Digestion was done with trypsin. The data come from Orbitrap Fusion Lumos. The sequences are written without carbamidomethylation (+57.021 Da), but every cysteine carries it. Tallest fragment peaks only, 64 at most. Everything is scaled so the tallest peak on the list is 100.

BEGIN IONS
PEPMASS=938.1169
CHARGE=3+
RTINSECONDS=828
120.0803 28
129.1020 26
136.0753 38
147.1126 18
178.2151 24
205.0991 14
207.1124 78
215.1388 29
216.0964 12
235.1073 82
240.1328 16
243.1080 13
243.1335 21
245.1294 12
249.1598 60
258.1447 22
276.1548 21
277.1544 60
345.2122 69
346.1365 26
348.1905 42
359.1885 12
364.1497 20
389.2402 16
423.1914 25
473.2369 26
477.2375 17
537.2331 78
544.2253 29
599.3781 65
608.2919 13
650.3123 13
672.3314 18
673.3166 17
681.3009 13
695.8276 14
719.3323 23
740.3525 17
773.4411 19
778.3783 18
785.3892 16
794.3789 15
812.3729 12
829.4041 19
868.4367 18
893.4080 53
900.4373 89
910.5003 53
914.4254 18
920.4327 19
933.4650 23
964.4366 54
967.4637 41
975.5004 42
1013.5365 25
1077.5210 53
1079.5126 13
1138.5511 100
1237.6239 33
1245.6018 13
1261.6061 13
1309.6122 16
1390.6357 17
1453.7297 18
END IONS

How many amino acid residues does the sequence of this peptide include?
It has 24 residues.

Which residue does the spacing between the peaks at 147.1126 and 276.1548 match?
A gap of 129.0422 fits glutamate (E), residue mass 129.0426.

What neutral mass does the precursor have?
Neutral mass: 2811.329 Da; formula: (m/z − 1.00728) × 3.

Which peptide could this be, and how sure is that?
SFLENQKPTSEEITMIADQLNM(ox)EK (confidence 99%)

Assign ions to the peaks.
1138.5511 -> b20++; 900.4373 -> y8-CH4SO; 235.1073 -> b2; 537.2331 -> y4; 207.1124 -> a2; 964.4366 -> y8; 893.4080 -> y7; 1077.5210 -> y9; 348.1905 -> b3; 544.2253 -> int(PTSEE); 215.1388 -> int(IT); 120.0803 -> imm. F; 129.1020 -> y1-H2O; 473.2369 -> y4-CH4SO; 423.1914 -> y3; 719.3323 -> b6; 258.1447 -> y2-H2O; 243.1335 -> int(LE); 276.1548 -> y2; 829.4041 -> y7-CH4SO; 147.1126 -> y1; 778.3783 -> y6; 477.2375 -> b4; 1390.6357 -> b12; 1309.6122 -> y11; 794.3789 -> b14-NH3++; 695.8276 -> b12++; 650.3123 -> y5; 243.1080 -> int(NQ); 1261.6061 -> b11; 245.1294 -> int(MI)

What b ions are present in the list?
b2, b3, b4, b6, b11, b12 and b20.

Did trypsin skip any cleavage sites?
No.